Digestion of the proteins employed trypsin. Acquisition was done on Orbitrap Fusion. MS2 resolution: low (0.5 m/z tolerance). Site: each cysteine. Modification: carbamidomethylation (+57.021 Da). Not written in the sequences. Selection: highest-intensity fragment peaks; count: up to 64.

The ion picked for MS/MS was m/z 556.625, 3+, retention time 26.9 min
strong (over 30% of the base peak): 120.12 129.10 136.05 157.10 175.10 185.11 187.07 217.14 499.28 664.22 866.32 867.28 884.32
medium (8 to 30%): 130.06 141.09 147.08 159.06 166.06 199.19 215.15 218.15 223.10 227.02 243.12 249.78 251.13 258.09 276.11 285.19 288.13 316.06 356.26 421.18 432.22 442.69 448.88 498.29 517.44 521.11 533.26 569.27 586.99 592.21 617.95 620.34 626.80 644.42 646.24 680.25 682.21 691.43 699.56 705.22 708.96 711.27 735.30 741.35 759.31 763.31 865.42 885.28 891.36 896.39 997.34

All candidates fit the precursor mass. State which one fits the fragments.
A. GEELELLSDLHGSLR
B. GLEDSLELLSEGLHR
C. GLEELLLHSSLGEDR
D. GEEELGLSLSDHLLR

A, namely GEELELLSDLHGSLR.

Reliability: 99%
Annotated peaks: 157.10 (y1-H2O+); 159.06 (a2+); 175.10 (y1+); 187.07 (b2+); 285.19 (y5++); 288.13 (y2+ or a3+); 316.06 (b3+); 432.22 (y4+); 442.69 (y8++); 499.28 (y9++); 569.27 (y5+); 620.34 (y11++); 741.35 (y13++); 884.32 (y8+); 885.28 (y8+ isotope); 997.34 (y9+)